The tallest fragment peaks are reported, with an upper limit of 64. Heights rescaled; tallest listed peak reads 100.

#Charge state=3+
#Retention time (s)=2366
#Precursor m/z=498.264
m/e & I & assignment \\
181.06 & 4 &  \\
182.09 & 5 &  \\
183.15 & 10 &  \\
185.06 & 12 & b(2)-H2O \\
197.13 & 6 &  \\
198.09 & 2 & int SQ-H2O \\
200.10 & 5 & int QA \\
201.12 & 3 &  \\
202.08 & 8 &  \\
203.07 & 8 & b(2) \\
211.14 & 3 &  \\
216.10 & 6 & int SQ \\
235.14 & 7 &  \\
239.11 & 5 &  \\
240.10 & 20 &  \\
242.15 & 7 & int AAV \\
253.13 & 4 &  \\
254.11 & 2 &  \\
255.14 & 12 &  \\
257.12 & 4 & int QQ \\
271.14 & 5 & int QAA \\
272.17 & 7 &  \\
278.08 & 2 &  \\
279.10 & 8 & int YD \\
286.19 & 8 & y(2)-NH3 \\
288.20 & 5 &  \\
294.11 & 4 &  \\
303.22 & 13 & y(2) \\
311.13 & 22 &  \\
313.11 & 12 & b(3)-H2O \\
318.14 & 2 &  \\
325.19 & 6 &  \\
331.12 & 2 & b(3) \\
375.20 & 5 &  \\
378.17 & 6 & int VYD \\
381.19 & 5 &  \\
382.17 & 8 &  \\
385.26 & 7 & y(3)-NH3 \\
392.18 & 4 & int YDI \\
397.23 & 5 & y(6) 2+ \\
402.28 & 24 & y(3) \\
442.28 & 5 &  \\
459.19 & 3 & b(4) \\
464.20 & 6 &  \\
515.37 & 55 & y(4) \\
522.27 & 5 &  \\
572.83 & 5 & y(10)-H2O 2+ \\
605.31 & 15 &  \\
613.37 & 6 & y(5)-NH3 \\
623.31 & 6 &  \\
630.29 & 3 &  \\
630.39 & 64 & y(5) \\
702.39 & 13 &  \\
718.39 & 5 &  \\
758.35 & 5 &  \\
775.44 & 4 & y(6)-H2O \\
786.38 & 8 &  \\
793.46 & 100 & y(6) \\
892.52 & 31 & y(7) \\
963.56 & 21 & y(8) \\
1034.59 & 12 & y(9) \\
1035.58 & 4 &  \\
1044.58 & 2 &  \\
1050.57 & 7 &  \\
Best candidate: DSQQAAVYDIVKR
Confidence: very high, 99%
Modifications: none | Monoisotopic mass: 1491.7682 Da | Taxon: Leishmania mexicana | Residues the ladder does not order: D1-S2, K12-R13

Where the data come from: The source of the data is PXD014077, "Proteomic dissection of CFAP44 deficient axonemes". The biological material was derived from Leishmania mexicana MHOM/GT/2001/U1103. Conditions of this sample: strain: MHOM/GT/2001/U1103 Cas9 T7; material: flagellar skeletons (axonemes) of promastigotes; genotype: parental (Cas9 T7); extract: detergent- and salt-insoluble flagellar skeleton fraction. Proteins were subjected to digestion with trypsin. Data were collected with HCD fragmentation on Q Exactive.